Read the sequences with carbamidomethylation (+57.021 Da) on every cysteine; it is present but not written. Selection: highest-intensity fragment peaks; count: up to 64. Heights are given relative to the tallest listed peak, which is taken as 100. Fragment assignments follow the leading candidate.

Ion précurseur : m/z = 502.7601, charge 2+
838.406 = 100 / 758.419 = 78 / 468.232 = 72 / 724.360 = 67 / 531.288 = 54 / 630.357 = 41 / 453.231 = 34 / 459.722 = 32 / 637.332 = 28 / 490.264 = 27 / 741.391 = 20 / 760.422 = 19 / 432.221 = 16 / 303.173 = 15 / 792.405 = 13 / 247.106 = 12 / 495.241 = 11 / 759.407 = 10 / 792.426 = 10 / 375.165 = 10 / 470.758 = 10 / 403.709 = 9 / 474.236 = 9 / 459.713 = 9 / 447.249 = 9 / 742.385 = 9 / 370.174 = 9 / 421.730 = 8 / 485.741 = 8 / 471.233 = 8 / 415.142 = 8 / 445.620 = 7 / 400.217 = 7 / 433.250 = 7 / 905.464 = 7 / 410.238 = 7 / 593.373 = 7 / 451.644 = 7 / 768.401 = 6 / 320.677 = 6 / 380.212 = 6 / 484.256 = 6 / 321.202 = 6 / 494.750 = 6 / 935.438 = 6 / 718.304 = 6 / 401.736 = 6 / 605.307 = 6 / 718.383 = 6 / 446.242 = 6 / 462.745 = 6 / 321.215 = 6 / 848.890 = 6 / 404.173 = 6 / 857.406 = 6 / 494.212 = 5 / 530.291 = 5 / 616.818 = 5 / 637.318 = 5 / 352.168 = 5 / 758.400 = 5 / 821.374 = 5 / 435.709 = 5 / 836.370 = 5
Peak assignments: 758.419 y6 | 531.288 y4 | 630.357 y5 | 453.231 y7^2+ | 741.391 y6-NH3 | 432.221 y3 | 303.173 y2 | 375.165 b3 | 474.236 b4 | 905.464 y7 | 410.238 b4-CH4SO | 446.242 a4
Peptide candidates:
1. VM[Oxidation]QVVEQR | secure
Formula: C41H73N13O14S
Monoisotopic mass: 1003.5121 Da
Precursor error: -6.4 ppm
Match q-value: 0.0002
From protein: Tubulin-like protein CetZ (NEF87_000710, A0ABY6HLN7)
Residues: 112-119
Organism: Candidatus Lokiarchaeum
Measured neutral mass: 1003.506 Da
Residues whose order the peaks leave open: Q7-R8

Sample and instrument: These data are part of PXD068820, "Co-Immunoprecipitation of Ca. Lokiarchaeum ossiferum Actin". This one is from Candidatus Lokiarchaeum ossiferum. Experimental condition: material: formaldehyde-crosslinked cell lysate; treatment: IgG beads (control); extract: immunoprecipitation, on-bead digest. Peptides were produced with trypsin as the protease. The peptides were measured on timsTOF HT.